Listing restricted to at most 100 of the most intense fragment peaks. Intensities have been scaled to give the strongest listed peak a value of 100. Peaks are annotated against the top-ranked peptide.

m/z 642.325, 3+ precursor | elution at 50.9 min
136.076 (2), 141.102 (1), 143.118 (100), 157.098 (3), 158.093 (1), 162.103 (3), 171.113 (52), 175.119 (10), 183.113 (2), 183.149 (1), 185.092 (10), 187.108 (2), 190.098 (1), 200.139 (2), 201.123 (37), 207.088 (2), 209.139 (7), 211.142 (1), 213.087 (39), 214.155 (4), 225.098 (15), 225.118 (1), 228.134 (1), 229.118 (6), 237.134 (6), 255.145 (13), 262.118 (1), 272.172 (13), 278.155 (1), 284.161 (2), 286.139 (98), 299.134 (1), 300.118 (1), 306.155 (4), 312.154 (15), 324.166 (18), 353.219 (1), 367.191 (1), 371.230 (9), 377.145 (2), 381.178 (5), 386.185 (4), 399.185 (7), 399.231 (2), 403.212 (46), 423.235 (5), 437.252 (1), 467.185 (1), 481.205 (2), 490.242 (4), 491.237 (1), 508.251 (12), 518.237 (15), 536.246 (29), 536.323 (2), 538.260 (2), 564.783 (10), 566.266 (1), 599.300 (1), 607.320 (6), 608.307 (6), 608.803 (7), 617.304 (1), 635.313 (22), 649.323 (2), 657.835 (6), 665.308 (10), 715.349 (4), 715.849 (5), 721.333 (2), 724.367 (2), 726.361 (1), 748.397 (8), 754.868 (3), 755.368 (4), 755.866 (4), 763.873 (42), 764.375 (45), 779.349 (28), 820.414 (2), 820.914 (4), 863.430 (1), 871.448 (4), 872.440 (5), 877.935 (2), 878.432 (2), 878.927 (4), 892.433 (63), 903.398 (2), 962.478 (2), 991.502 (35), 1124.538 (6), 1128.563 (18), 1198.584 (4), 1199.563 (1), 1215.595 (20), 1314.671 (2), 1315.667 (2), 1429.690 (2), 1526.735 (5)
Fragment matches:
* 175.119 = y1
* 272.172 = y2
* 403.212 = y3
* 518.237 = y4
* 665.308 = y5
* 779.349 = y6
* 892.433 = y7
* 991.502 = y8
* 1128.563 = y9
* 564.783 = y9^2+
* 1215.595 = y10
* 1314.671 = y11
* 657.835 = y11^2+
* 1429.690 = y12
* 715.349 = y12^2+
* 1526.735 = y13
* 763.873 = y13^2+
* 820.414 = y14^2+
* 877.935 = y15^2+
* 171.113 = b2
* 286.139 = b3
* 158.093 = y1-NH3
* 255.145 = y2-NH3
* 386.185 = y3-NH3
* 381.178 = y6-H2O^2+
* 599.300 = y10-H2O^2+
* 649.323 = y11-NH3^2+
* 754.868 = y13-H2O^2+
* 755.368 = y13-NH3^2+
* 143.118 = a2
* 183.149 = internal IP-CO
* 185.092 = internal PD-CO
* 187.108 = internal VS
* 200.139 = internal IN-CO
* 201.123 = internal ID-CO
* 207.088 = internal SH-H2O
* 209.139 = internal HV-CO
* 211.142 = internal IP
* 213.087 = internal PD
* 225.098 = internal SH
* 228.134 = internal IN
* 229.118 = internal ID
* 237.134 = internal HV
* 262.118 = internal NF
* 306.155 = internal VSH-H2O
* 312.154 = internal PDV
* 324.166 = internal VSH
* 377.145 = internal NFD
* 399.185 = internal PDVS
* 423.235 = internal VSHV
* 437.252 = internal SHVI
* 536.246 = internal PDVSH
* 635.313 = internal PDVSHV
* 715.849 = y12^2+ isotope
* 755.866 = y13-NH3^2+ isotope
* 764.375 = y13^2+ isotope
* 820.914 = y14^2+ isotope
* 878.432 = y15^2+ isotope
* 1315.667 = y11 isotope
Top candidate: GIDIPDVSHVINFDMPR
P(correct): 99%
Mods: none | Calculated mass: 1923.9513 Da | Explained intensity: 88% | Stretches of unproven order: G1-I2

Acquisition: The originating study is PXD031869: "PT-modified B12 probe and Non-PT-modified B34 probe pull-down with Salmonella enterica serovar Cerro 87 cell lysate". The sample derives from Salmonella enterica subsp. enterica serovar Cerro. Sample conditions: strain: Cerro 87; material: cell lysate pull-down; medium: LB; treatment: PT-modified DNA probe B12 pull-down. The protease used was trypsin. Spectrometer: Q Exactive.